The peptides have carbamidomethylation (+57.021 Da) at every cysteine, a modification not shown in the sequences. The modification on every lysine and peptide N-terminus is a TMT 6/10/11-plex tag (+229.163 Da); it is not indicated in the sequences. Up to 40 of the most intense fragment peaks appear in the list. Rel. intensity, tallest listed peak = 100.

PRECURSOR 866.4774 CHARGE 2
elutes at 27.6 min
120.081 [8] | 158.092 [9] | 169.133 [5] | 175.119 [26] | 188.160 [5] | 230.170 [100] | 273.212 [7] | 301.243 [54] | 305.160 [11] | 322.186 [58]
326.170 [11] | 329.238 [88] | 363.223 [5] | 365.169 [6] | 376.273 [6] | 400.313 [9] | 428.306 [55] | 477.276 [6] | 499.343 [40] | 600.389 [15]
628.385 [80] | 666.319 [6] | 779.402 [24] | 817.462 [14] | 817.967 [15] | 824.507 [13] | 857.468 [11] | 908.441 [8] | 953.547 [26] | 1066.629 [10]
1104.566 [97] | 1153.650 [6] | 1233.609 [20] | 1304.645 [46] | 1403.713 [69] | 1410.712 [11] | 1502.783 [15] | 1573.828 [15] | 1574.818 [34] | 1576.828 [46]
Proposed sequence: VVAEPVELSQEFR
Confidence in the match: almost certain, 99%
Modifications: only the fixed ones
Molecular formula: C75[13C]4H127N18[15N]O24
Mass error: -0.2 ppm
Cleavages seen: 9 of 12
Species: Gallus gallus
Neutral mass: 1730.940 Da
Residues the ladder does not order: P5-V6, S9-E11
Peak assignments: 175.119 -> y1 | 322.186 -> y2 | 666.319 -> y5 | 779.402 -> y6 | 908.441 -> y7 | 1104.566 -> y9 | 1233.609 -> y10 | 1304.645 -> y11 | 1403.713 -> y12 | 329.238 -> b1 | 428.306 -> b2 | 499.343 -> b3 | 628.385 -> b4 | 824.507 -> b6 | 953.547 -> b7 | 1066.629 -> b8 | 158.092 -> y1-NH3 | 305.160 -> y2-NH3 | 301.243 -> a1 | 400.313 -> a2 | 600.389 -> a4 | 857.468 -> precursor-H2O 2+ | 326.170 -> int EPV | 120.081 -> immonium F | 230.170 -> tag ion

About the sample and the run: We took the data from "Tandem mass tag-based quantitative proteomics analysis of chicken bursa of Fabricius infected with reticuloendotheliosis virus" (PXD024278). The specimen is from Gallus gallus. Recorded for this sample: strain: specific-pathogen-free chicken; material: bursa of Fabricius; fraction: 5. enzyme=trypsin. Instrument: Q Exactive Plus, HCD.